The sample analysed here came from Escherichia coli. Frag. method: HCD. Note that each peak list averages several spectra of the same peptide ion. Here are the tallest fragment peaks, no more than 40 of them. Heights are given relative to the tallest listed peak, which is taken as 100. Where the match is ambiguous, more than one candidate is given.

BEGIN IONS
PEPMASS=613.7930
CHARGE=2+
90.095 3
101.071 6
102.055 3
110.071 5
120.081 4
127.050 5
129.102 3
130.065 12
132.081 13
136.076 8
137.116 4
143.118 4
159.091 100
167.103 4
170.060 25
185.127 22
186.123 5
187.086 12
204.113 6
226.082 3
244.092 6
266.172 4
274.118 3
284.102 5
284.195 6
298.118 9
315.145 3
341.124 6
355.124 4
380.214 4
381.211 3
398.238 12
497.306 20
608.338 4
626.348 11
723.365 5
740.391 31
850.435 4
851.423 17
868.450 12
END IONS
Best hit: GDWQNEVNVR[+10.0083], probability 0.99
Modifications: a heavy SILAC label on R10
Chemical formula: C45[13C]6H77N13[15N]4O18
Explained intensity: 66%
Bonds covered: 7 of 9
From protein: Formate acetyltransferase 1 (pflB, P09373)
Assigned peaks: 101.071 -> immonium Q, 102.055 -> immonium E, 159.091 -> immonium W, 185.127 -> y1, 226.082 -> int. NE-H2O, 244.092 -> int. NE, 284.195 -> y2, 315.145 -> int. WQ, 341.124 -> b3-H2O, 381.211 -> y3-NH3, 398.238 -> y3, 497.306 -> y4, 608.338 -> y5-H2O, 626.348 -> y5, 723.365 -> y6-NH3, 740.391 -> y6, 850.435 -> y7-H2O, 851.423 -> y7-NH3, 868.450 -> y7